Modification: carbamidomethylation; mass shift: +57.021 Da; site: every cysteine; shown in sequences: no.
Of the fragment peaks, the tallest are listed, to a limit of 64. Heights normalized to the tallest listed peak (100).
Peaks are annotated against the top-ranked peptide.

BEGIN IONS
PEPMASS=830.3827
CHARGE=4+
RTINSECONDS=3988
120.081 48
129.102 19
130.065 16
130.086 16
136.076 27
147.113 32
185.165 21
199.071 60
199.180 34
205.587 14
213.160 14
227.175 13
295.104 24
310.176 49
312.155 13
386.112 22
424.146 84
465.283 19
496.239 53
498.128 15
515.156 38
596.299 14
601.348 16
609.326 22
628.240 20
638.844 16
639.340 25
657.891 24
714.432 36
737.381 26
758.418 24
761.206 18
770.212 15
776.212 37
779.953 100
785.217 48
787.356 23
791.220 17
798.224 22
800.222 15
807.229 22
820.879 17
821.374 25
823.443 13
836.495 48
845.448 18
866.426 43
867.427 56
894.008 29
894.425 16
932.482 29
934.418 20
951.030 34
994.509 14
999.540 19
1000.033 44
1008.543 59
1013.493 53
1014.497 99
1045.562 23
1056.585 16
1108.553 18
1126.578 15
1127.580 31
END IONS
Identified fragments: F immonium (120.081) | y1-H2O (129.102) | y1-NH3 (130.086) | Y immonium (136.076) | y1 (147.113) | b5 (496.239) | b7 (787.356) | y8 (894.425) | b8 (934.418)
Assignment: HGAVMYQFFCPAMQVEETQGLSASTICQK - 60%
Observed mass: 3317.502 Da

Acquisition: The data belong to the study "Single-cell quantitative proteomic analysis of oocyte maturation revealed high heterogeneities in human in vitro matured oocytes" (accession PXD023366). The origin of the sample is Homo sapiens. Sample details: material: oocyte (single cell); time: germinal vesicle stage; treatment: none (immature). The digesting enzyme was trypsin. Fragmentation was carried out by HCD, with Q Exactive HF as the instrument.